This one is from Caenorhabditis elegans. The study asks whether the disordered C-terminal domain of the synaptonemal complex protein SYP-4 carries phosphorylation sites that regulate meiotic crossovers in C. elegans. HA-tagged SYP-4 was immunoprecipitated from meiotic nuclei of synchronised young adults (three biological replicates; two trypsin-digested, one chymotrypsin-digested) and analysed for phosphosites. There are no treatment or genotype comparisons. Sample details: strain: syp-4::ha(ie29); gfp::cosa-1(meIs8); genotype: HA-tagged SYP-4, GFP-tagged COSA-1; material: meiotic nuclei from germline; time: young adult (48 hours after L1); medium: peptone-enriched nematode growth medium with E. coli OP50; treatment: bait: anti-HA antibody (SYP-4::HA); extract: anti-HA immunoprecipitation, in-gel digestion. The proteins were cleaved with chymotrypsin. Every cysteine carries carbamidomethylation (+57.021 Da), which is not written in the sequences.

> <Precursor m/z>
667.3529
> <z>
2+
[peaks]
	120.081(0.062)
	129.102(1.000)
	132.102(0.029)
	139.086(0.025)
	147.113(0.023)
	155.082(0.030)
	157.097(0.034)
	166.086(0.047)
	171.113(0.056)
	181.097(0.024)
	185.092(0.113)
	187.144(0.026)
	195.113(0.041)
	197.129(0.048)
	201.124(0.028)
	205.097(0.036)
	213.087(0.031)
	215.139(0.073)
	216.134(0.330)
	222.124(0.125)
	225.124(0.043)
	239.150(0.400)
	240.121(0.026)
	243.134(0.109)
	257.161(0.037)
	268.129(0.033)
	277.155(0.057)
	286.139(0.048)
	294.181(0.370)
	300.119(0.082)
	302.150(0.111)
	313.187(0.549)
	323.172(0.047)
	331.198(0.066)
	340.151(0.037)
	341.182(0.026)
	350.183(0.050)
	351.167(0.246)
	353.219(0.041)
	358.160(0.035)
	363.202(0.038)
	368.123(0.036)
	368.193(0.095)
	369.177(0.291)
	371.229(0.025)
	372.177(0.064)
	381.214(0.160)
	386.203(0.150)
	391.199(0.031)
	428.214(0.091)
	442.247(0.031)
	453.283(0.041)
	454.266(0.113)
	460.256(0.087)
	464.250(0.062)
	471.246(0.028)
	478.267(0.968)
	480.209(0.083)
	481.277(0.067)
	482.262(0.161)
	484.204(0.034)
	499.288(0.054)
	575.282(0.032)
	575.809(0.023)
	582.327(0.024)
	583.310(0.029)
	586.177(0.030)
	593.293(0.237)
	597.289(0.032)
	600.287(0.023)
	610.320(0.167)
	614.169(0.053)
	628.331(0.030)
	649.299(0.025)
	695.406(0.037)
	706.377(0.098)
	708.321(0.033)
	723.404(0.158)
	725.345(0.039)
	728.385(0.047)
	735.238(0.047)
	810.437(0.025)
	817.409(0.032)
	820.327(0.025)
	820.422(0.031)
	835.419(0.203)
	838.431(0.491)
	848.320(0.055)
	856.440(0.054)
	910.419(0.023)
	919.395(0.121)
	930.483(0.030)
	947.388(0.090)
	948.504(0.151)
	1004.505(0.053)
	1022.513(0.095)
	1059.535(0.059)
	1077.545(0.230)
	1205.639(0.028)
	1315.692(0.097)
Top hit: QKEIEIDPSKF, confident, 99%
Mods: none
Share of listed intensity explained: 66%
Cleavages seen: 10 of 10
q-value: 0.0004
Measured neutral mass: 1332.691 Da
Cleavage: one end was not made by the enzyme
Labelled peaks: 120.081 = F immonium; 157.097 = internal PS-CO; 166.086 = y1; 185.092 = internal PS; 213.087 = internal DP; 215.139 = internal EI-CO; 216.134 = internal SK; 225.124 = internal EI-H2O; 239.150 = b2-H2O; 243.134 = internal EI; 257.161 = b2; 277.155 = y2-NH3; 294.181 = y2; 300.119 = internal DPS; 313.187 = internal PSK; 340.151 = internal EID-H2O; 353.219 = internal KEI-H2O; 358.160 = internal EID; 363.202 = y3-H2O; 368.193 = b3-H2O; 369.177 = b3-NH3; 371.229 = internal KEI; 372.177 = internal EIE; 381.214 = y3; 386.203 = b3; 428.214 = internal DPSK; 460.256 = y4-H2O; 471.246 = internal IEID; 478.267 = y4; 481.277 = b4-H2O; 482.262 = b4-NH3; 499.288 = b4; 575.282 = y5-H2O; 575.809 = b10-H2O++; 593.293 = y5; 610.320 = b5-H2O; 628.331 = b5; 706.377 = y6; 723.404 = b6-H2O; 817.409 = y7-H2O; 835.419 = y7; 838.431 = b7-H2O; 856.440 = b7; 948.504 = y8; 1022.513 = b9-H2O; 1059.535 = y9-H2O; 1077.545 = y9; 1205.639 = y10